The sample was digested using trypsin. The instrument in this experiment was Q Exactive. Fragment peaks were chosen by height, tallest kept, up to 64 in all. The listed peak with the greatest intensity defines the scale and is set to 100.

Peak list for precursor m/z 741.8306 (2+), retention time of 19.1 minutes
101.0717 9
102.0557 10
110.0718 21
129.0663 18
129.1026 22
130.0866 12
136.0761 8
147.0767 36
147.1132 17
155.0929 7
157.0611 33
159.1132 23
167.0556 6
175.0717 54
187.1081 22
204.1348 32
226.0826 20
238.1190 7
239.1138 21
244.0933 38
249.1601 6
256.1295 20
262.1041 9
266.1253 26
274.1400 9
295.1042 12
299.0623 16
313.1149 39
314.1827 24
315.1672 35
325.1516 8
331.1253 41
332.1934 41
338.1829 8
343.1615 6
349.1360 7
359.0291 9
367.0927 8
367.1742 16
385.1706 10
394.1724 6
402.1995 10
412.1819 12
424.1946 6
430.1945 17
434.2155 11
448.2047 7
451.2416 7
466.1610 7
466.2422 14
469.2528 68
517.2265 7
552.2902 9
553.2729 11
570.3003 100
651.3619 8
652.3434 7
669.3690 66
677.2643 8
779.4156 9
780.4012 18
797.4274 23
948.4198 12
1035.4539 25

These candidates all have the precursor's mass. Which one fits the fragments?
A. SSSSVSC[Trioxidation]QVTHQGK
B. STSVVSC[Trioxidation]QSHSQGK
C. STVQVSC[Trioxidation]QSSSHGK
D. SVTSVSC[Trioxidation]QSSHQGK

A: SSSSVSC[Trioxidation]QVTHQGK.

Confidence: strong
Marked peaks:
m/z 101.0717: imm. Q
m/z 110.0718: imm. H
m/z 129.1026: y1-H2O
m/z 130.0866: y1-NH3
m/z 147.0767: a2
m/z 147.1132: y1
m/z 157.0611: b2-H2O
m/z 175.0717: b2
m/z 187.1081: y2-NH3
m/z 204.1348: y2
m/z 239.1138: int(TH)
m/z 244.0933: b3-H2O
m/z 256.1295: int(SSV-H2O)
m/z 262.1041: b3
m/z 266.1253: int(HQ)
m/z 274.1400: int(SSV)
m/z 314.1827: y3-H2O
m/z 315.1672: y3-NH3
m/z 331.1253: b4-H2O
m/z 332.1934: y3
m/z 338.1829: int(VTH)
m/z 349.1360: b4
m/z 367.0927: int(SC[Trioxidation]Q)
m/z 367.1742: int(THQ)
m/z 424.1946: int(THQG)
m/z 430.1945: b5-H2O
m/z 448.2047: b5
m/z 451.2416: y4-H2O
m/z 466.1610: int(VSC[Trioxidation]Q)
m/z 466.2422: int(QVTH)
m/z 469.2528: y4
m/z 517.2265: b6-H2O
m/z 552.2902: y5-H2O
m/z 553.2729: y5-NH3
m/z 570.3003: y5
m/z 651.3619: y6-H2O
m/z 652.3434: y6-NH3
m/z 669.3690: y6
m/z 779.4156: y7-H2O
m/z 780.4012: y7-NH3
m/z 797.4274: y7
m/z 948.4198: y8
m/z 1035.4539: y9